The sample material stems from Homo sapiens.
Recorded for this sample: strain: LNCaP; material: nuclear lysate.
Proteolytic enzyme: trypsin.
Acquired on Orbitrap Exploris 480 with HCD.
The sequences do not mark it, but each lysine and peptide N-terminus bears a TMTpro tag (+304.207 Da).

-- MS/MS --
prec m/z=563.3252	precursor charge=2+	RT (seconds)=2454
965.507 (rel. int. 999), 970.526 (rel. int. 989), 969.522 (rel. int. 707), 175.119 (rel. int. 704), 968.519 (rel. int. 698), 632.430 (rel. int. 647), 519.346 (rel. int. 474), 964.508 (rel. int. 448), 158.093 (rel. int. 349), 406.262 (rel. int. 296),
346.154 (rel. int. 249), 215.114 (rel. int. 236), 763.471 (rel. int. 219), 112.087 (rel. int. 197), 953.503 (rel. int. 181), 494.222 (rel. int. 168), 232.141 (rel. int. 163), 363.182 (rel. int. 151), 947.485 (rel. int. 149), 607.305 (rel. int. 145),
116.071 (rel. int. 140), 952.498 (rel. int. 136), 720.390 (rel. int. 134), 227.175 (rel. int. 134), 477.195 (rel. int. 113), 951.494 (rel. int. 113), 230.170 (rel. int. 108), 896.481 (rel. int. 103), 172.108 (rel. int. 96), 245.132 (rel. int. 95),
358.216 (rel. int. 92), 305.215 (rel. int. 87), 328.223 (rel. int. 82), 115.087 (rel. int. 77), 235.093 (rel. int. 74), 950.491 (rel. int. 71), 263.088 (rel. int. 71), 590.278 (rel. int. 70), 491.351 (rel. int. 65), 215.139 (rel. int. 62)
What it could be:
* TILMMGR - confident
Theoretical neutral mass: 1124.6371 Da
Error: -1.1 ppm
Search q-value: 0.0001
Protein: Elongation factor 2 (EEF2, P13639)
Measured neutral mass: 1124.636 Da
Order not shown by the fragments: none
Peak annotations: 175.12 y1; 232.14 y2; 363.18 y3; 494.22 y4; 607.31 y5; 720.39 y6; 406.26 b1; 519.35 b2; 632.43 b3; 763.47 b4; 158.09 y1-NH3; 215.11 y2-NH3; 346.15 y3-NH3; 477.20 y4-NH3; 590.28 y5-NH3; 491.35 a2; 227.18 int IL; 235.09 int MM-CO; 245.13 int LM; 263.09 int MM; 358.22 int ILM; 112.09 R-NH3 immonium; 305.22 tag ion